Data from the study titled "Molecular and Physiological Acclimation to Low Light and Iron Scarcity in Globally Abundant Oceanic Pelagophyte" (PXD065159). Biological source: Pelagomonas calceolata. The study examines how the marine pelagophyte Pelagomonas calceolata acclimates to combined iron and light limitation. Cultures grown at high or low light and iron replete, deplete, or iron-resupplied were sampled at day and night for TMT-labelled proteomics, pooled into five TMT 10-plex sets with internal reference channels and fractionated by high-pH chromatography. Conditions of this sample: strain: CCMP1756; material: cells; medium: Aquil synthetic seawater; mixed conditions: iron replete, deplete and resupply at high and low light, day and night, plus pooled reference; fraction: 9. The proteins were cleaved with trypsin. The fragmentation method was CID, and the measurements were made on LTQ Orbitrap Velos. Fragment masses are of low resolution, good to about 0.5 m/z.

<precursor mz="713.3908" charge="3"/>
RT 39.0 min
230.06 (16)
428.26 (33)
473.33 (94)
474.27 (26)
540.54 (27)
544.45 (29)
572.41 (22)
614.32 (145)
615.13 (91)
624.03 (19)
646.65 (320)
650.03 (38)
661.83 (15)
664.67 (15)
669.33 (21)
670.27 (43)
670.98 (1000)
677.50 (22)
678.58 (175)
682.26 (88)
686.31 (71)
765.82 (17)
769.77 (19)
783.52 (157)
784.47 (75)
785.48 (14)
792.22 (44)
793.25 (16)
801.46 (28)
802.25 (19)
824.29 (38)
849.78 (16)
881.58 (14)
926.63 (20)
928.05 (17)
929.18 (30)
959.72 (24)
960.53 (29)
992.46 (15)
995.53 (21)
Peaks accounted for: 473.33 (y2 +PK[TMT6plex]), 544.45 (y3 +A), 783.52 (y6 +APA), 995.53 (y8 +PD), 678.58 (b7 2+), 669.33 (b7-H2O 2+), 784.47 (y6 iso1)
Peptide call: [TMT6plex]-M[Oxidation]DFK[TMT6plex]M[Oxidation]PDAPAAPK[TMT6plex] (near certain)
Elemental formula: C87[13C]12H159N18[15N]3O26S2; Calculated mass: 2137.1520 Da; Error: -0.7 ppm; Share of listed intensity explained: 20%; Cleavages seen: 4 of 12; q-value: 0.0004; Residues whose order the peaks leave open: M1-M5, P6-D7, A8-A10, P12-K13